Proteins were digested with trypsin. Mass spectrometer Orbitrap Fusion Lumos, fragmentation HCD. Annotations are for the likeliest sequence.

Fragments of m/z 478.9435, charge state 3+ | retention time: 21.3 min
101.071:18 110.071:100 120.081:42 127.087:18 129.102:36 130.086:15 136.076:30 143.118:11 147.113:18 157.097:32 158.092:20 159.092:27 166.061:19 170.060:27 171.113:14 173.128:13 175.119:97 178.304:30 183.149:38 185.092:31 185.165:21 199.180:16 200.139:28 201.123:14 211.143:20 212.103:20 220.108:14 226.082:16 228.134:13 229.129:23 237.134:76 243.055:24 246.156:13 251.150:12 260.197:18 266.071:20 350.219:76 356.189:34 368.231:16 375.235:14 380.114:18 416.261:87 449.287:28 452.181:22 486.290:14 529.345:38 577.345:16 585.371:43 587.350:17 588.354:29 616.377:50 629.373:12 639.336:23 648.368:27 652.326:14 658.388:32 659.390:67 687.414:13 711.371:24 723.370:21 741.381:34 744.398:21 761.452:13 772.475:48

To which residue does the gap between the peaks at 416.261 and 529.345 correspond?
The gap is 113.084, which matches leucine or isoleucine (L/I), residue mass 113.084.

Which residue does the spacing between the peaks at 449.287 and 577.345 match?
With a residue mass of 128.059, glutamine (Q) matches the gap of 128.058.

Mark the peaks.
175.119 -> y1 | 246.156 -> y2 | 416.261 -> y4 | 529.345 -> y5 | 616.377 -> y6 | 237.134 -> b2 | 350.219 -> b3 | 449.287 -> b4 | 577.345 -> b5 | 158.092 -> y1-NH3 | 229.129 -> y2-NH3 | 101.071 -> Imm-Q | 110.071 -> Imm-H

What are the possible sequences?
VHIVQNQSLGLAR
Confidence: firm